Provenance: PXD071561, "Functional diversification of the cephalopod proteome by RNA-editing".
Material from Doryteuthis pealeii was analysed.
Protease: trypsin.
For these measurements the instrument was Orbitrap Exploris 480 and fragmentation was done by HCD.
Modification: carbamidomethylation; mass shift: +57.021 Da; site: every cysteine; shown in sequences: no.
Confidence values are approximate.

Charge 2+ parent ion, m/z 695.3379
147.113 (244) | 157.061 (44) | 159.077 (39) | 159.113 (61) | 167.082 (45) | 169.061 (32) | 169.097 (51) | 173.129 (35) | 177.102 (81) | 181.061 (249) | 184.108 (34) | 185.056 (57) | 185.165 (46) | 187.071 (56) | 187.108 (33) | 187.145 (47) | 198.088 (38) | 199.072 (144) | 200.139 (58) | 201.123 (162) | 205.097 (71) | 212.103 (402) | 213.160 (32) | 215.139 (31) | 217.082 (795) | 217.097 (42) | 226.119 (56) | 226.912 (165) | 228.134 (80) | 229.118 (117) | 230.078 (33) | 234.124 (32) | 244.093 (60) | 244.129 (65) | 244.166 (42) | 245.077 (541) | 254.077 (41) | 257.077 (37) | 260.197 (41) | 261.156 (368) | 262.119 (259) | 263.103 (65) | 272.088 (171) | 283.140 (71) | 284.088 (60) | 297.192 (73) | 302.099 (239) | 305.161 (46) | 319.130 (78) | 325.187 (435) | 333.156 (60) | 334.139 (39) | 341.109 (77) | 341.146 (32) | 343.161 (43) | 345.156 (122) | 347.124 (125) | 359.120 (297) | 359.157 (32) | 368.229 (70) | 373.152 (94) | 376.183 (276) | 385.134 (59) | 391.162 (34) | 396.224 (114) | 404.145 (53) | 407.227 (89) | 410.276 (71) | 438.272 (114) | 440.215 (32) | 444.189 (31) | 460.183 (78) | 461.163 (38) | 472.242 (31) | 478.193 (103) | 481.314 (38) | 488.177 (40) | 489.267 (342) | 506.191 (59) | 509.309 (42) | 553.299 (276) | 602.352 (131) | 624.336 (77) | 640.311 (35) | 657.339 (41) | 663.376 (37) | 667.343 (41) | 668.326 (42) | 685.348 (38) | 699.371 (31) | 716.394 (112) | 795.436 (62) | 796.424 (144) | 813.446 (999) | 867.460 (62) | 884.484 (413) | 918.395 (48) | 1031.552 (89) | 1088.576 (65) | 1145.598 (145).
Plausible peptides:
1) DEGGFAPNILDNK	0.99
Modified residues: none
Molecular formula: C60H92N16O22
Error: +2.9 ppm
Intensity explained: 74%
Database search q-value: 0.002
Cleavage: one end was not made by the enzyme
Residues the ladder does not order: D1-E2
Peak identities:
147.113: y1
159.077: int EG-28
169.061: int EG-18
169.097: int AP
177.102: int GF-28
184.108: int PN-28
187.071: int EG
200.139: int NI-28
201.123: int LD-28
205.097: int GF
212.103: int PN
217.082: a2
228.134: int NI
229.118: int LD
230.078: int DN
244.093: int EGG
244.129: y2-17
245.077: b2
261.156: y2
262.119: int GGF
283.140: int APN
284.088: b3-18
302.099: b3
325.187: int PNI
333.156: int GGFA
341.109: b4-18
343.161: int LDN
359.120: b4
359.157: y3-17
376.183: y3
391.162: int EGGF
396.224: int APNI
407.227: y7^2
438.272: int PNIL
472.242: y4-17
478.193: a5
488.177: b5-18
489.267: y4
506.191: b5
553.299: int PNILD
602.352: y5
667.343: int PNILDN
699.371: y6-17
716.394: y6
795.436: y7-18
796.424: y7-17
813.446: y7
867.460: y8-17
884.484: y8
1031.552: y9
1088.576: y10
1145.598: y11